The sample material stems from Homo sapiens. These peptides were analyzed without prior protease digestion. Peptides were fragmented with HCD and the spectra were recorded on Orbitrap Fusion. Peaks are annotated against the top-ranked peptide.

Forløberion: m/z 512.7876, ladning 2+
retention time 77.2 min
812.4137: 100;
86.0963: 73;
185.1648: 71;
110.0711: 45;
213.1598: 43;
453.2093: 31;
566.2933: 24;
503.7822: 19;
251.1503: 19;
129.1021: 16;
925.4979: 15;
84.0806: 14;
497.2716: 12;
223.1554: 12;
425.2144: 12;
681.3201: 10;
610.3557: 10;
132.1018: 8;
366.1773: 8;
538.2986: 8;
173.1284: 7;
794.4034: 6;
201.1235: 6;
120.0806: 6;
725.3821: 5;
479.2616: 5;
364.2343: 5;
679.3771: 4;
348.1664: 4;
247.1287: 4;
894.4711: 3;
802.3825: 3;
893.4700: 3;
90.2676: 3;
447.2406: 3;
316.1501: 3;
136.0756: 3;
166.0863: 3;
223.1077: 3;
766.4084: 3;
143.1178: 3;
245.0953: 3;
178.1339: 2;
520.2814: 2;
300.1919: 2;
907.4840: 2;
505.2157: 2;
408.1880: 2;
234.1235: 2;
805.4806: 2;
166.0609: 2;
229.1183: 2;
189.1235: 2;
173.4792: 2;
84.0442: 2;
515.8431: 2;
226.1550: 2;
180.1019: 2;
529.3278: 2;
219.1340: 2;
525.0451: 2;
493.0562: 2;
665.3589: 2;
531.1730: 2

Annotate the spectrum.
y1 +I 132.1018; y2 +D 247.1287; y4 +HI 497.2716; y5 +I 610.3557; y6 +D 725.3821; y7 +S 812.4137; y8 +L 925.4979; b2 +VL 213.1598; b3 +S 300.1919; b6 +DIH 665.3589; b8 +ID 893.4700; b8 2+ 447.2406; y2-H2O 229.1183; y4-H2O 479.2616; y7-H2O 794.4034; y8-H2O 907.4840; a2 185.1648; prec-H2O 2+ 503.7822; int(LS-CO) 173.1284; int(LS) 201.1235; int(IH-CO) 223.1554; int(IH) 251.1503; int(LSD) 316.1501; int(IHI) 364.2343; int(DIH) 366.1773; int(SDIH) 453.2093; immonium L/I 86.0963; immonium H 110.0711; b8 M+1 894.4711

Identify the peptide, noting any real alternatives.
VLSDIHIDI, firm

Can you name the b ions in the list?
b2, b3, b6 and b8.

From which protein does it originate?
Coatomer subunit beta (COPB1, P53618), residues 818 to 826.

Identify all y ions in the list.
y1, y2, y4, y5, y6, y7 and y8.

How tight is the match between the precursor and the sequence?
Computed m/z 512.7873, giving +0.6 ppm error.